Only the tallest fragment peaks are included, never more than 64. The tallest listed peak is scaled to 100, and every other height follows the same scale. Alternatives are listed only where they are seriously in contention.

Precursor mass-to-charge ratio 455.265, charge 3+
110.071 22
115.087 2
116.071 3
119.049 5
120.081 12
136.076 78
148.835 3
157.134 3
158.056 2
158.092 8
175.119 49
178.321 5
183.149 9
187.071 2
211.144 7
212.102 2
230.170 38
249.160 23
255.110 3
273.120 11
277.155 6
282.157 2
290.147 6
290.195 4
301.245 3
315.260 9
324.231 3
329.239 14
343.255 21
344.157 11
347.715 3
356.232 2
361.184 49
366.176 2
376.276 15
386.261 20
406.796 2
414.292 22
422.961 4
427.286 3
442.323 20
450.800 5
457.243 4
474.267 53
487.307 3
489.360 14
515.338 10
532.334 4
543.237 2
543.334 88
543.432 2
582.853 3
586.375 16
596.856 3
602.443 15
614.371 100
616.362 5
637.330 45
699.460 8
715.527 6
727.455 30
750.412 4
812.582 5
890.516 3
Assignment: (tmt)-LAEALYIADR - firm, 99%
Modified residues: a TMT 6/10/11-plex tag on the N-terminus
Molecular formula: C59[13C]4H103N14[15N]O18
Calculated mass: 1362.7710 Da
Cleavages seen: 9 of 9
Protein's organism: Homo sapiens
Observed mass: 1362.773 Da
Stretches of unproven order: none
Marked peaks: immonium Y at 136.076 | y1-NH3 at 158.092 | y1 at 175.119 | internal AD at 187.071 | intact tag at 230.170 | internal LY-CO at 249.160 | y2-NH3 at 273.120 | internal LY at 277.155 | y2 at 290.147 | a1 at 315.260 | b1 at 343.255 | y3-NH3 at 344.157 | y3 at 361.184 | b2 at 414.292 | y4-NH3 at 457.243 | y4 at 474.267 | a3 at 515.338 | b3 at 543.334 | a4 at 586.375 | b4 at 614.371 | y5 at 637.330 | a5 at 699.460 | b5 at 727.455 | y6 at 750.412 | b6 at 890.516

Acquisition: The sample was obtained from Homo sapiens. The proteins were cleaved with trypsin. The mass spectrometer used was Orbitrap Fusion Lumos, with HCD as the fragmentation method.